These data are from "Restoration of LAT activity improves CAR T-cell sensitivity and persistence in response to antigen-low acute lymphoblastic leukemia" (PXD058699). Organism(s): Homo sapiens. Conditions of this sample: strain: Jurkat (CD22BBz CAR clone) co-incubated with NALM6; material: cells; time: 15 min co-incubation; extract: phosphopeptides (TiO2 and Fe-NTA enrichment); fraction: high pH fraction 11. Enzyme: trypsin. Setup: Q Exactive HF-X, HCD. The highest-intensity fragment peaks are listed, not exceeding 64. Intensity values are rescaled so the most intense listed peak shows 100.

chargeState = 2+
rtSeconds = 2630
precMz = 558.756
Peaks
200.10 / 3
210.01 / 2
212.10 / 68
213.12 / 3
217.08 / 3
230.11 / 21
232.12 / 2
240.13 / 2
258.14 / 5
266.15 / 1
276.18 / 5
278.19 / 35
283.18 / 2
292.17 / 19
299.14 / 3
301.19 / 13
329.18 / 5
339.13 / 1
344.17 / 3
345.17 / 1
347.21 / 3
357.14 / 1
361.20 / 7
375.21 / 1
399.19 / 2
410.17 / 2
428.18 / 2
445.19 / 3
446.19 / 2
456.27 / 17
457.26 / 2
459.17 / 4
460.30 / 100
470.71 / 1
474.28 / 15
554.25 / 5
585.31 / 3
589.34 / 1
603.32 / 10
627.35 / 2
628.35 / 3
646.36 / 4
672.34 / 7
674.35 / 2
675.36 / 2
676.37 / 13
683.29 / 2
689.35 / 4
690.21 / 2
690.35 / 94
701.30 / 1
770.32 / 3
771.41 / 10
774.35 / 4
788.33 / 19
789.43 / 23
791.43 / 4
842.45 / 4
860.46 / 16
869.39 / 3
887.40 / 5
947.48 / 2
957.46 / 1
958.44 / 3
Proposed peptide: no reliable match
Measured neutral mass: 1115.497 Da